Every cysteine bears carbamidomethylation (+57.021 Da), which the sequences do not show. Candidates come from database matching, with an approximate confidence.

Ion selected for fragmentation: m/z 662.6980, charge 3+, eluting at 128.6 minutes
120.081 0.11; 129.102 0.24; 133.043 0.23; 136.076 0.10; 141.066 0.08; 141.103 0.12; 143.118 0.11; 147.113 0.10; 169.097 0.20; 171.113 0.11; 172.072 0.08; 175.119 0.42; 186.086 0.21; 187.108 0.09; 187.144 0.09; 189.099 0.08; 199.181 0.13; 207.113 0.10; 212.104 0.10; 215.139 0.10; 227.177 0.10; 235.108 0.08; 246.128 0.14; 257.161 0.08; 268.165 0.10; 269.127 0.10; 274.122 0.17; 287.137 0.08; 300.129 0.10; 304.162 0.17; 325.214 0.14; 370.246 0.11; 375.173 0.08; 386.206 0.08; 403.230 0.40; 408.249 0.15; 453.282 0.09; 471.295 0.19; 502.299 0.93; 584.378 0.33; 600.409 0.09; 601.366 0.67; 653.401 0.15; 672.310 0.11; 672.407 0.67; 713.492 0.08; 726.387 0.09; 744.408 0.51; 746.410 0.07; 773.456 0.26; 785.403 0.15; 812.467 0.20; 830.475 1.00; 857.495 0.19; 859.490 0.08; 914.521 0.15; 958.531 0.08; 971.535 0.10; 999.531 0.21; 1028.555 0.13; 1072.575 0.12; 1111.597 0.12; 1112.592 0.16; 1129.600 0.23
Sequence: KGLATLCIGGGQGTAVVVER
Estimated confidence: high, 99%
Modifications: only the fixed ones | Formula: C84H148N26O27S | Error: -0.3 ppm | Backbone bonds with an ion: 16 of 19 | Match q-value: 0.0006 | Order taken from the database: K1-A4
Fragment annotation: 133.043 -> imm. C(cam), 141.103 -> b3-H2O++, 143.118 -> internal GL-CO, 169.097 -> b2-NH3, 171.113 -> internal GL, 172.072 -> internal GGG, 175.119 -> y1, 186.086 -> internal GQ, 187.144 -> internal TL-CO, 215.139 -> internal TL, 246.128 -> internal LC-CO, 274.122 -> internal LC, 287.137 -> y2-NH3, 300.129 -> internal GGGQ, 304.162 -> y2, 370.246 -> b4, 375.173 -> internal TLC, 386.206 -> y3-NH3, 403.230 -> y3, 453.282 -> b5-H2O, 471.295 -> b5, 502.299 -> y4, 584.378 -> b6, 601.366 -> y5, 672.407 -> y6, 744.408 -> b7, 773.456 -> y7, 812.467 -> y8-H2O, 830.475 -> y8, 857.495 -> b8, 914.521 -> b9, 958.531 -> y9, 971.535 -> b10, 1028.555 -> b11, 1072.575 -> y11, 1111.597 -> y12-H2O, 1112.592 -> y12-H2O iso1, 1129.600 -> y12

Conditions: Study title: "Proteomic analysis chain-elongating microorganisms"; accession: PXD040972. Digestion of the proteins employed trypsin. These are HCD spectra acquired on Q Exactive.